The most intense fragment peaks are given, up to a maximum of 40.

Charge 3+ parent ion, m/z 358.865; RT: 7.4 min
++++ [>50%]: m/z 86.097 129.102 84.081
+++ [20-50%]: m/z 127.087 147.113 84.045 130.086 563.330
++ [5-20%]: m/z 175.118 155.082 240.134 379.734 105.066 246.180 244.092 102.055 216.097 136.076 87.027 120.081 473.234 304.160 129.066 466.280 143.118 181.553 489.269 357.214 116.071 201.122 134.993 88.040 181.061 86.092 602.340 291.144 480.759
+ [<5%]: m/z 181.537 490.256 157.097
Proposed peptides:
1) SQKEINEVK: 0.99
Mods: none
Formula: C45H79N13O17
Calculated mass: 1073.5717 Da
Matched intensity: 59%
Backbone bonds with an ion: 5 of 8
Protein: Cytoskeleton-associated protein 4 (Ckap4, Q8BMK4)
Taxon: Mus musculus
Ions assigned: {"immonium E-H2O": 84.045, "immonium K-NH3": 84.081, "immonium L/I": 86.097, "immonium E": 102.055, "y1-H2O": 129.102, "y1-NH3": 130.086, "y1": 147.113, "b2": 216.097, "y2": 246.180, "y3-H2O": 357.214, "b4": 473.234, "y4": 489.269}

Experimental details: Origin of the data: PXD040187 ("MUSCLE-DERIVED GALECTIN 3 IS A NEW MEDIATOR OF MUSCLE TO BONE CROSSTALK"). Derived from Mus musculus. The protease here was trypsin. Spectra were acquired on Q Exactive.